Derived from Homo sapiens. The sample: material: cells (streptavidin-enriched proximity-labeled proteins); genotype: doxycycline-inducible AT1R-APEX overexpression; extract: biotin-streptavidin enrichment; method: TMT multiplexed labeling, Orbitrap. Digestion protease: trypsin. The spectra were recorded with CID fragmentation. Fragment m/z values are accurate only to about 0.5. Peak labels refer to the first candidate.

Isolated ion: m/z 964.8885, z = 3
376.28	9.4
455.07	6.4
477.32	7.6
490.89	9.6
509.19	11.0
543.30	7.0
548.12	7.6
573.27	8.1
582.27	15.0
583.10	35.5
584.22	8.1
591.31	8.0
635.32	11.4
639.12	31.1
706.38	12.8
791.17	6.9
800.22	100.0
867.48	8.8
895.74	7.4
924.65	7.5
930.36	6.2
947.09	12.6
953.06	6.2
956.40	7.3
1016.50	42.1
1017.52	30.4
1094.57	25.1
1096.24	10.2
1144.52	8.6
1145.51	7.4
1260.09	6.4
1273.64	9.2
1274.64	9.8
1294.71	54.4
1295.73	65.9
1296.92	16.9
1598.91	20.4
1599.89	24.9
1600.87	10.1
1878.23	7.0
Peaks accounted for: 376.28 (y1), 477.32 (y2), 635.32 (y4), 706.38 (y5), 1016.50 (y8), 509.19 (y8^2), 1144.52 (y9), 573.27 (y9^2), 1273.64 (y10), 1598.91 (y13), 800.22 (y13^2), 543.30 (b3), 867.48 (b6), 490.89 (b7^2), 1094.57 (b8), 591.31 (b9^2), 1294.71 (b10), 1017.52 (y8+i), 1145.51 (y9+i), 1599.89 (y13+i)
Putative IDs: {"[TMT6plex]-ILSPLNLNSIPDIEQPNVASATK[TMT6plex]": 0.99}
Modified residues: a TMT 6/10/11-plex tag on the N-terminus and a TMT 6/10/11-plex tag on K23; Chemical formula: C123[13C]8H220N30[15N]2O40; Theoretical neutral mass: 2891.6374 Da; Cleavages seen: 13 of 22; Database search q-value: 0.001; Protein match: Arrestin domain-containing protein 1 (ARRDC1, Q8N5I2); Protein positions: 132-154; Species: Homo sapiens; Precursor neutral mass: 2891.644 Da; Termini: one end was not made by the enzyme